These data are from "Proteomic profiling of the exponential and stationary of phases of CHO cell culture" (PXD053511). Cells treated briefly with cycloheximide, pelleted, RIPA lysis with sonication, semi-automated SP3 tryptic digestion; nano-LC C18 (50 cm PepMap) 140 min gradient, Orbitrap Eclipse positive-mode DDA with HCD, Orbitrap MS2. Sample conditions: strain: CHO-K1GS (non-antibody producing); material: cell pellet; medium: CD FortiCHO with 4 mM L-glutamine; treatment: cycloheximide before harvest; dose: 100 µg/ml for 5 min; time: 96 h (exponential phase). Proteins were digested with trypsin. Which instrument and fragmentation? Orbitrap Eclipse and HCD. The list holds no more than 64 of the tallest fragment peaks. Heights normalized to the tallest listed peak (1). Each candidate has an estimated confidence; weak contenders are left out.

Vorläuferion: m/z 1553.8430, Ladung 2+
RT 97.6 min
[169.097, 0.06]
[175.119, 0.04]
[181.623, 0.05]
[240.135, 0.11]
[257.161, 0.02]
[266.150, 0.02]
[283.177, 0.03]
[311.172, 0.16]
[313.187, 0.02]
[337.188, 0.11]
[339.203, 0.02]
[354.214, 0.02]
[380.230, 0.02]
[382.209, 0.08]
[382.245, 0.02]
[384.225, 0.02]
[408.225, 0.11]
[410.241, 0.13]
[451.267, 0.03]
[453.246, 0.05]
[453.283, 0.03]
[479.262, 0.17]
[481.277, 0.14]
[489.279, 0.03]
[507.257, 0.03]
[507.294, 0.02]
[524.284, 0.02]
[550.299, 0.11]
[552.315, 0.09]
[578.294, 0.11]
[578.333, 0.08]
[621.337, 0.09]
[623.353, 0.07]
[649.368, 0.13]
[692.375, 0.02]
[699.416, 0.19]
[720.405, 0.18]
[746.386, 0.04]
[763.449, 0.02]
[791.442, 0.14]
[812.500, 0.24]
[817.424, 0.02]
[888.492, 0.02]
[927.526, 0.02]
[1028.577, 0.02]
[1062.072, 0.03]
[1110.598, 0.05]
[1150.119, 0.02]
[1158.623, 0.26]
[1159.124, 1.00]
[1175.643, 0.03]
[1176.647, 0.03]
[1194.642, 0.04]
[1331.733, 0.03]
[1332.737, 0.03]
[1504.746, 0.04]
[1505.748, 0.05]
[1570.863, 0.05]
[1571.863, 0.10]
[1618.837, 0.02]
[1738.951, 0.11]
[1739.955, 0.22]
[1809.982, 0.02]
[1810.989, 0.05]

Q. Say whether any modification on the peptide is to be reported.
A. The answer is no.

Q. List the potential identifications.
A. AAPAPAAAVAPPGPSAAPAPAAGVFTDIPISNIR
Estimated probability: 0.99

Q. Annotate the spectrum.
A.
169.10 → internal AP
175.12 → y1
240.14 → b3
266.15 → internal PAP
283.18 → a4
311.17 → b4
313.19 → internal AAAV
337.19 → internal APAP
339.20 → internal AVAP
380.23 → a5
408.23 → b5
410.24 → internal PAAAV
451.27 → a6
479.26 → b6
481.28 → internal PAAAVA
489.28 → y4
507.26 → internal PPGPSA
550.30 → b7
621.34 → b8
699.42 → y6
720.41 → b9
763.45 → a10
791.44 → b10
812.50 → y7
888.49 → b11
927.53 → y8
1028.58 → y9
1150.12 → y24-NH3++
1158.62 → y24++
1175.64 → y10
1176.65 → y10 iso1
1331.73 → y12
1332.74 → y12 iso1
1570.86 → y15
1738.95 → y17
1739.96 → y17 iso1
1809.98 → y18

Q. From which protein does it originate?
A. Acetyltransferase component of pyruvate dehydrogenase complex (Dlat, G3H2H5), residues 395 to 428.

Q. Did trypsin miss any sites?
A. Missed cleavages: none.

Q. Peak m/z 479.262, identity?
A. Assignment for m/z 479.262: b6, i.e. the first 6 residues (AAPAPA), charge 1+.